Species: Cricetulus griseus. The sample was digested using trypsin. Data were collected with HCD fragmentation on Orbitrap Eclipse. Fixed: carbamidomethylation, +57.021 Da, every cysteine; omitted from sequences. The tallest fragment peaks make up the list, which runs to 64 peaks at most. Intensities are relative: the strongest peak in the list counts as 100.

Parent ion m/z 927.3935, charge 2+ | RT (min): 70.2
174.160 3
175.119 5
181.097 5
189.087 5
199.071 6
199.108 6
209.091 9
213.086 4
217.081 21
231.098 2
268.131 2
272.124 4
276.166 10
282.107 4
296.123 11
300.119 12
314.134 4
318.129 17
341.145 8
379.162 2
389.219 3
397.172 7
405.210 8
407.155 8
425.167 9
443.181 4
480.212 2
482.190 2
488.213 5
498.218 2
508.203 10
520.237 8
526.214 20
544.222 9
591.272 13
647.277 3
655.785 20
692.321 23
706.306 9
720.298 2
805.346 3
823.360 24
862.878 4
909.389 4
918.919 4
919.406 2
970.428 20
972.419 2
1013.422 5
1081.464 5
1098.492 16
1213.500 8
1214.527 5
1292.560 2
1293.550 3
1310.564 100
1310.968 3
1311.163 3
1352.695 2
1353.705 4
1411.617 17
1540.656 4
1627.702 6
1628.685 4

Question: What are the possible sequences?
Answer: {"EPSETPDQFMTADETR": "99%"}

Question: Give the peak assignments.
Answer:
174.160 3 n/a
175.119 5 y1
181.097 5 n/a
189.087 5 internal-SE-28
199.071 6 internal-SE-18
199.108 6 a2
209.091 9 b2-18
213.086 4 internal-PD
217.081 21 internal-SE
231.098 2 internal-ET
268.131 2 n/a
272.124 4 n/a
276.166 10 y2
282.107 4 n/a
296.123 11 b3-18
300.119 12 internal-SET-18
314.134 4 b3
318.129 17 internal-SET
341.145 8 internal-PDQ
379.162 2 n/a
389.219 3 n/a
397.172 7 n/a
405.210 8 y3
407.155 8 n/a
425.167 9 b4-18
443.181 4 b4
480.212 2 n/a
482.190 2 n/a
488.213 5 internal-PDQF
498.218 2 n/a
508.203 10 n/a
520.237 8 y4
526.214 20 b5-18
544.222 9 b5
591.272 13 y5
647.277 3 y11-17^2
655.785 20 y11^2
692.321 23 y6
706.306 9 y12^2
720.298 2 internal-PDQFMT
805.346 3 y7-18
823.360 24 y7
862.878 4 y15^2
909.389 4 n/a
918.919 4 n/a
919.406 2 n/a
970.428 20 y8
972.419 2 n/a
1013.422 5 b9-18
1081.464 5 y9-17
1098.492 16 y9
1213.500 8 y10
1214.527 5 n/a
1292.560 2 y11-18
1293.550 3 y11-17
1310.564 100 y11
1310.968 3 n/a
1311.163 3 n/a
1352.695 2 n/a
1353.705 4 n/a
1411.617 17 y12
1540.656 4 y13
1627.702 6 y14
1628.685 4 n/a

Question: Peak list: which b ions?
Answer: b3, b4 and b5.

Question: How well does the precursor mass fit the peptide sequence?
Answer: The deviation from the calculated m/z of 927.3965 is -3.3 ppm.